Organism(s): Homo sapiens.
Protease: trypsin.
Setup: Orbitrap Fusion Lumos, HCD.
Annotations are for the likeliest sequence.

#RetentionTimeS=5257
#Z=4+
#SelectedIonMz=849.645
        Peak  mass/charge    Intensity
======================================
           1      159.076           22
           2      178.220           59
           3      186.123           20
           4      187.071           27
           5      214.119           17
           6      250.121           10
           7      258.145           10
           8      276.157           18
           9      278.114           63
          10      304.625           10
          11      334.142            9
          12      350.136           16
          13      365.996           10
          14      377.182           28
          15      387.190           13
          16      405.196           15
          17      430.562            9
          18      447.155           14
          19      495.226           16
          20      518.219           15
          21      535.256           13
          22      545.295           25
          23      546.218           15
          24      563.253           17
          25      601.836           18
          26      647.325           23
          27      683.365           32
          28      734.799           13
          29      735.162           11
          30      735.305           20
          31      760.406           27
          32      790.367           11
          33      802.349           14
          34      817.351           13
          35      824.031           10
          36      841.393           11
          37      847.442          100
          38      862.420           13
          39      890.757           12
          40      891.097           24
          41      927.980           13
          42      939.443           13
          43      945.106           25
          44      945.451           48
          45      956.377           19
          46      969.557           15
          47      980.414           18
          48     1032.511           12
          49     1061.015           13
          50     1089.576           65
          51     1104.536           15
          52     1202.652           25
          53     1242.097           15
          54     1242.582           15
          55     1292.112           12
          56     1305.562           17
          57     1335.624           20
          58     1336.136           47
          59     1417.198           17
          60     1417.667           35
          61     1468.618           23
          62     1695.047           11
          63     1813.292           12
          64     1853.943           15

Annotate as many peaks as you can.
276.157 → y_2 +EK
405.196 → y_3 +E
647.325 → y_5 +EI
760.406 → y_6 +L
847.442 → y_7 +S
1089.576 → y_8 +K(+114.04)
545.295 → y_8^2+
1202.652 → y_9 +L
601.836 → y_9^2+
683.365 → y_10^2+ +Y
1853.943 → y_14
1292.112 → y_20^2+
1335.624 → y_21^2+ +S
890.757 → y_21^3+
945.106 → y_22^3+ +Y
187.071 → b_2 +GE
350.136 → b_3 +Y
563.253 → b_5 +NV
258.145 → y_2-18
387.190 → y_3-18
447.155 → b_4-17
546.218 → b_5-17
159.076 → a_2
186.123 → internal NV-28
214.119 → internal NV
250.121 → internal YN-28
278.114 → internal YN
377.182 → internal YNV
891.097 → y_21^3+ isotope
1336.136 → y_21^2+ isotope

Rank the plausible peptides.
GEYNVYSTFQSHEPEFDYLK(+114.04)SLEIEEK, probability 99%

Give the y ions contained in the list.
y2, y3, y5, y6, y7, y8, y9, y10, y14, y20, y21 and y22.

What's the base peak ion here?
m/z 847.442 corresponds to y_7, i.e. the last 7 residues (SLEIEEK), charge 1+.